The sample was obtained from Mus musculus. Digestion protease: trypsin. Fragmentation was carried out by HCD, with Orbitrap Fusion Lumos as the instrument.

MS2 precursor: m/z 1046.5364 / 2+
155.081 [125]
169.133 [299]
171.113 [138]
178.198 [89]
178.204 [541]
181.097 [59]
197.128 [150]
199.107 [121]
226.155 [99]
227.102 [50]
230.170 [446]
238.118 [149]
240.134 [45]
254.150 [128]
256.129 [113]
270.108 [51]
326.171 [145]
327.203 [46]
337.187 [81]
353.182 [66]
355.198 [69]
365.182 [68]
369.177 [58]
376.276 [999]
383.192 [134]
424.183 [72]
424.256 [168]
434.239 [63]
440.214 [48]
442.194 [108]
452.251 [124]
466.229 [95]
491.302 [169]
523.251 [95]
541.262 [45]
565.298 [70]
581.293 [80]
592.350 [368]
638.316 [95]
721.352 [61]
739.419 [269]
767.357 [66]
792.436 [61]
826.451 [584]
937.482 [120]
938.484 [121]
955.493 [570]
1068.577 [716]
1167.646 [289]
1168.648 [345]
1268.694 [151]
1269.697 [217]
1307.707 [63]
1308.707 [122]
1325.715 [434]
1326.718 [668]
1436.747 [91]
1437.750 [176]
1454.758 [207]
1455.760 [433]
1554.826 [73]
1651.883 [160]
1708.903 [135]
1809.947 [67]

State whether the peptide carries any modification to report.
The answer is yes: a TMT 6/10/11-plex tag on K18.

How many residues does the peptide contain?
18 residues long.

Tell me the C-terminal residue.
K, that is, lysine.

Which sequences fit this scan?
ADPTGPVEGTVIESFTDK[TMT6plex], probability 0.99

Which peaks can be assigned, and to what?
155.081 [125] int(GP)
169.133 [299] int(PV-CO)
171.113 [138] int(PT-CO)
178.198 [89] ?
178.204 [541] ?
181.097 [59] int(PT-H2O)
197.128 [150] int(PV)
199.107 [121] int(PT)
226.155 [99] ?
227.102 [50] ?
230.170 [446] whole tag
238.118 [149] ?
240.134 [45] ?
254.150 [128] int(GPV)
256.129 [113] a3
270.108 [51] ?
326.171 [145] int(PVE)
327.203 [46] ?
337.187 [81] ?
353.182 [66] int(PTGP)
355.198 [69] int(TGPV)
365.182 [68] ?
369.177 [58] ?
376.276 [999] y1
383.192 [134] int(GPVE)
424.183 [72] b5-H2O
424.256 [168] ?
434.239 [63] ?
440.214 [48] ?
442.194 [108] b5
452.251 [124] int(PTGPV)
466.229 [95] ?
491.302 [169] y2
523.251 [95] ?
541.262 [45] ?
565.298 [70] ?
581.293 [80] int(PTGPVE)
592.350 [368] y3
638.316 [95] b7
721.352 [61] ?
739.419 [269] y4
767.357 [66] b8
792.436 [61] ?
826.451 [584] y5
937.482 [120] y6-H2O
938.484 [121] y6-H2O iso1
955.493 [570] y6
1068.577 [716] y7
1167.646 [289] y8
1168.648 [345] y8 iso1
1268.694 [151] y9
1269.697 [217] y9 iso1
1307.707 [63] y10-H2O
1308.707 [122] ?
1325.715 [434] y10
1326.718 [668] y10 iso1
1436.747 [91] y11-H2O
1437.750 [176] ?
1454.758 [207] y11
1455.760 [433] ?
1554.826 [73] ?
1651.883 [160] ?
1708.903 [135] ?
1809.947 [67] ?

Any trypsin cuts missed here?
No.

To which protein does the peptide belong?
Translation initiation factor IF-2, mitochondrial (Mtif2, Q91YJ5), residues 349 to 366.

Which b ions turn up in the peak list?
b5, b7 and b8.